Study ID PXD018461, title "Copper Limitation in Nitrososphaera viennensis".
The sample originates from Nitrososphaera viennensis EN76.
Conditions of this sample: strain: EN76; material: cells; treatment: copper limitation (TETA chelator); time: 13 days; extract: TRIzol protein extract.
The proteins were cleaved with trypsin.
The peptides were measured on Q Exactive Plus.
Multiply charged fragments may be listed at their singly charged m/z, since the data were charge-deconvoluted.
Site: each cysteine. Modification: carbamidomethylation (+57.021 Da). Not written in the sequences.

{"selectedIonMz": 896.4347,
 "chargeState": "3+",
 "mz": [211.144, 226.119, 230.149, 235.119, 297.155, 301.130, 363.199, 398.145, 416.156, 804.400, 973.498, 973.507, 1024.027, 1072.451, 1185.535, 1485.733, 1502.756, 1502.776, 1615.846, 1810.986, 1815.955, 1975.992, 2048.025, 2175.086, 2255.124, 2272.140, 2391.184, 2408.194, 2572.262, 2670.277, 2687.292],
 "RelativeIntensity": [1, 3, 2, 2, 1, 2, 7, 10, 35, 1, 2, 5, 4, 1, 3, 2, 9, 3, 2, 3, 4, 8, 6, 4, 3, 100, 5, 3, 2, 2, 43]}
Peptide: DYHPQACSIIPGVFEPIERDTSR
Confidence: 90%
Calculated mass: 2686.2809 Da; Mass error: +0.5 ppm; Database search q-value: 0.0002; Protein match: Putative electron transfer flavoprotein, subunit alpha (etfA, A0A060HFD4); Protein positions: 196-218; Species: Nitrososphaera viennensis; Neutral mass: 2686.282 Da; Order not fixed by the main ion series: Y2-H3, S8-I9, P11-E15, P16-D20, T21-R23
Peak annotations:
| m/z | ion |
|---|---|
| 211.144 | internal IP |
| 226.119 | internal PQ |
| 235.119 | internal HP |
| 297.155 | internal PQA |
| 301.130 | internal YH |
| 363.199 | y3 |
| 398.145 | b3-H2O |
| 416.156 | b3 |
| 973.507 | y8 |
| 1024.027 | y18²⁺ |
| 1072.451 | b9 |
| 1185.535 | b10 |
| 1485.733 | y13-NH3 |
| 1502.756 | y13 |
| 1615.846 | y14 |
| 1815.955 | y16 |
| 1975.992 | y17 |
| 2175.086 | y19 |
| 2255.124 | y20-NH3 |
| 2272.140 | y20 |
| 2391.184 | y21-H2O |
| 2572.262 | y22 |
| 2687.292 | parent |